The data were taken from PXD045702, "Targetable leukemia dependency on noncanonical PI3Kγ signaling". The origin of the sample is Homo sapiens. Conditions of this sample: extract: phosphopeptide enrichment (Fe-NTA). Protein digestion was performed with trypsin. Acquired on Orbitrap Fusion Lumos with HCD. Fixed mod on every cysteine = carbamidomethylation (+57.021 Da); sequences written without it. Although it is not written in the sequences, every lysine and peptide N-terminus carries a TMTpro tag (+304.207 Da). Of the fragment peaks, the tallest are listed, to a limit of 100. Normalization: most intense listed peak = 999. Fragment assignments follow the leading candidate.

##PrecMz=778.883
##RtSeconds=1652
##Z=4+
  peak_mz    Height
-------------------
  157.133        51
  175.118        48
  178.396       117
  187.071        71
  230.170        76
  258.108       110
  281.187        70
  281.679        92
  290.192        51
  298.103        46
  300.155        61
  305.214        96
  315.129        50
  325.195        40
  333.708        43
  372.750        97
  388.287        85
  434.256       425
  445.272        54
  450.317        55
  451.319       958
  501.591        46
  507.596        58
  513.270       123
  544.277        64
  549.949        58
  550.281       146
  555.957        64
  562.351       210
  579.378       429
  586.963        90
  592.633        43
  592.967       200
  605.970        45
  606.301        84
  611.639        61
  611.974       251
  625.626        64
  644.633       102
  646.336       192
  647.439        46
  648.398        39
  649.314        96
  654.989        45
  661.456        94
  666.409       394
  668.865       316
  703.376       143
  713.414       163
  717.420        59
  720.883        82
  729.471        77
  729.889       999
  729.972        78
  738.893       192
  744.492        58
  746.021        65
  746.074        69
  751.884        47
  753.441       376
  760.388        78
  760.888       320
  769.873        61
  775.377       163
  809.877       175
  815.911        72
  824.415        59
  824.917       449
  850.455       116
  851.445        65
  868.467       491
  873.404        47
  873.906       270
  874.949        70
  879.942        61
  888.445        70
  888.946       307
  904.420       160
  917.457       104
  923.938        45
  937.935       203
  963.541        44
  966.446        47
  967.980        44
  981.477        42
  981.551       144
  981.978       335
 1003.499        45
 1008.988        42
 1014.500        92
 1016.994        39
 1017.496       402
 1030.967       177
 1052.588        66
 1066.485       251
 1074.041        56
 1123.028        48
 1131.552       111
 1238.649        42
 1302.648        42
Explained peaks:
451.32,y1 +K
579.38,y2 +Q
290.19,y2^2+
666.41,y3 +S
333.71,y3^2+
753.44,y4 +S
868.47,y5 +D
981.55,y6 +L
1052.59,y7 +A
1238.65,y9 +GE
434.26,b1 +E
646.34,b3 +PD
775.38,b4 +E
904.42,b5 +E
668.87,b6^2+ +K
809.88,b8^2+ +S[Phospho]D
873.91,b9^2+ +Q
937.94,b10^2+ +Q
966.45,b11^2+ +G
1030.97,b12^2+ +E
1066.49,b13^2+ +A
1123.03,b14^2+ +L
562.35,y2-17
281.68,y2-17^2+
648.40,y3-18
325.20,y3-17^2+
850.46,y5-18
851.45,y5-17
963.54,y6-18
703.38,b7-98^2+
760.89,b8-98^2+
824.92,b9-98^2+
888.95,b10-98^2+
917.46,b11-98^2+
981.98,b12-98^2+
1017.50,b13-98^2+
1074.04,b14-98^2+
1131.55,b15-98^2+
187.07,int(GE)
258.11,int(GEA)
300.16,int(ALD)
315.13,int(QGE)
305.21,tag ion
Putative IDs:
* EPDEEKS[Phospho]DQQGEALDSSQK 99%
Formula: C108[13C]21H210N27[15N]6O52P | Share of listed intensity explained: 62% | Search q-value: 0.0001